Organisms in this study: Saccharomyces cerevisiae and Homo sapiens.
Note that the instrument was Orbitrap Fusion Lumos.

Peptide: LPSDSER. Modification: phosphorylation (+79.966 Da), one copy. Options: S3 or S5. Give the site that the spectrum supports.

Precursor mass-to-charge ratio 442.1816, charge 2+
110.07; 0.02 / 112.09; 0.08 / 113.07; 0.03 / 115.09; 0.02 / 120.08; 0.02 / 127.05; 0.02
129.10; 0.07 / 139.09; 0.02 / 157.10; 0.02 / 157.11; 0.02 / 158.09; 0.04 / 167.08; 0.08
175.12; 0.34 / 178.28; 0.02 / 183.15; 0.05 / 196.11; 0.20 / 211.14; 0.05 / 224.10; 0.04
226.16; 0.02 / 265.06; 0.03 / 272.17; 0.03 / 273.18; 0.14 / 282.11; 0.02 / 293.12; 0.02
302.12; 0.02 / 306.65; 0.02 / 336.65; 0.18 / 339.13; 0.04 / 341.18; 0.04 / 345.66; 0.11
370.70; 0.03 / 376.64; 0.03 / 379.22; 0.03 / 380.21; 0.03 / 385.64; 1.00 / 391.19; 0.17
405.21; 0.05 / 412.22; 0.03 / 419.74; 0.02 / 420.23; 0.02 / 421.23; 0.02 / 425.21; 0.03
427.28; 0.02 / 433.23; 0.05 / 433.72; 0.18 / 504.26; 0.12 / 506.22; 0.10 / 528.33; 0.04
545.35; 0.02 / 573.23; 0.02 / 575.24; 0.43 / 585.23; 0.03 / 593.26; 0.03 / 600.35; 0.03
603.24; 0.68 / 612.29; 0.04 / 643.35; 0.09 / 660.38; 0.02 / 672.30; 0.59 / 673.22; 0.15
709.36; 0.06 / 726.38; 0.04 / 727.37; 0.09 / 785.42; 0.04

Localized to S3: LPS(ph)DSER. S3 accounts for y(3) at 391.19 and y(4) at 506.22, which S5 cannot do.

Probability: 0.99
Assignments:
175.12,y(1)
391.19,y(3)
506.22,y(4)
673.22,y(5)
385.64,y(6)^2
211.14,b(2)
157.11,y(1)-18
158.09,y(1)-17
575.24,y(5)-98
672.30,y(6)-98
336.65,y(6)-98^2
376.64,y(6)-18^2
183.15,a(2)
265.06,int. PS(ph)
112.09,R-17 immonium